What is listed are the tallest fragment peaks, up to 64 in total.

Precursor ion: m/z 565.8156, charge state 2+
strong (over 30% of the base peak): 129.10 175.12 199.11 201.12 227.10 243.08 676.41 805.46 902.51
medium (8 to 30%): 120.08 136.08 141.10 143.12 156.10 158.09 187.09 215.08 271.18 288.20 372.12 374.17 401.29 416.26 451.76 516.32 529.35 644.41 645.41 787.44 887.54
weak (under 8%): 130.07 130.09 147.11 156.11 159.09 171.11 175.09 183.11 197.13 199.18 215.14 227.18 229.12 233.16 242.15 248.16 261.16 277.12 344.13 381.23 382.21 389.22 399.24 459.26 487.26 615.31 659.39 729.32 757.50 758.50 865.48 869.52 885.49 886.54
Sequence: DIPEFLQLR
Match probability: 99%
Chemical formula: C52H83N13O15
Calculated monoisotopic mass: 1129.6132 Da
Precursor mass error: +3.1 ppm
Share of listed intensity explained: 58%
Cleavages seen: 7 of 8
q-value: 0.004
Protein: Ribonucleoside-diphosphate reductase (nrdA, Q73QV2)
Protein positions: 406-414
Species: Treponema denticola
Identified fragments:
immonium F	120.08
y1-NH3	158.09
y1	175.12
int. PE-CO	199.11
a2	201.12
int. PE	227.10
b2	229.12
int. FL-CO	233.16
int. LQ	242.15
int. FL	261.16
y2-NH3	271.18
int. EF	277.12
y2	288.20
int. PEF	374.17
int. FLQ	389.22
y3-NH3	399.24
y3	416.26
y7^2	451.76
y4	529.35
int. PEFLQ	615.31
y5-NH3	659.39
y5	676.41
y6-H2O	787.44
y6	805.46
y7-NH3	885.49
y7	902.51

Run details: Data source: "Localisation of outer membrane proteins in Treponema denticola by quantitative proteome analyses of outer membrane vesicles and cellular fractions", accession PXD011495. Material from Treponema denticola ATCC 35405 was analysed. Recorded for this sample: strain: ATCC 35405. Enzyme: trypsin. MS2 spectra: HCD, acquired on Q Exactive.